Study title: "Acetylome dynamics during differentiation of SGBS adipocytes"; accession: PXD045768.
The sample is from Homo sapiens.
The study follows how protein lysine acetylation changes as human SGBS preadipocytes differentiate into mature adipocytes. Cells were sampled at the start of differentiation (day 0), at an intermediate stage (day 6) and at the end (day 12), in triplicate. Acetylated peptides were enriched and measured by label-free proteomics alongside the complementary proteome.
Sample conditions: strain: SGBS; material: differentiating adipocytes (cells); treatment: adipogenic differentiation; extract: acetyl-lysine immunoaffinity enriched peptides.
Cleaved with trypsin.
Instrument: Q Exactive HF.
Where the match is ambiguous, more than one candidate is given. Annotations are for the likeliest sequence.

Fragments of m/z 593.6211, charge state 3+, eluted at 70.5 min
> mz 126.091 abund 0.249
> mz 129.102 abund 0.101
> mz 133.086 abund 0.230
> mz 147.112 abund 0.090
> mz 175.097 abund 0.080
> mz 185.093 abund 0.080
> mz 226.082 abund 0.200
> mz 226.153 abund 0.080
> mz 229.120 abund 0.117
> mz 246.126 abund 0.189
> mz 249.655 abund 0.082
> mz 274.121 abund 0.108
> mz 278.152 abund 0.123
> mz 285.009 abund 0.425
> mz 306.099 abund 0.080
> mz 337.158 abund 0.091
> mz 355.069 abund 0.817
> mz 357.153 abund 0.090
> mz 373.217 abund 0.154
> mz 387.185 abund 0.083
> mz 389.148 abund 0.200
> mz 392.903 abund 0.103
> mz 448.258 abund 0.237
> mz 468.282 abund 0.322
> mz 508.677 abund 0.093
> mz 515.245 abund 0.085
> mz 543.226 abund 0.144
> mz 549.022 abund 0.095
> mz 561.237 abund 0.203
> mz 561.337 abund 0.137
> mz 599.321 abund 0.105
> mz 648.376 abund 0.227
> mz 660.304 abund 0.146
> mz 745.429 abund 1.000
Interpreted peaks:
- 147.112: y1+
- 278.152: y2+
- 448.258: y3+
- 561.337: y4+
- 648.376: y5+
- 745.429: y6+
- 373.217: y6++
- 274.121: b2+
- 389.148: b3+
- 561.237: b5+
- 660.304: b6+
- 129.102: y1-H2O+
- 543.226: b5-H2O+
- 246.126: a2+
- 185.093: int PS
- 229.120: int LD
- 387.185: int DTAV
- 468.282: int PSLK(+42.01)
- 599.321: int PSLK(+42.01)M
- 126.091: Imm-K(ac)-NH3
What it could be:
1) C(+57.02)LDTAVENMPSLK(+42.01)MK, 99%
Formula: C74H127N19O25S3; Calculated monoisotopic mass: 1777.8413 Da; Precursor mass error: +0.1 ppm; Intensity explained: 61%; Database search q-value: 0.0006; Protein match: Fatty acid synthase (FASN, P49327); Residues: 1227-1241; Measured neutral mass: 1777.841 Da; Termini: one end was not made by the enzyme; Residues the ladder does not order: C1-L2, T4-A5, E7-M9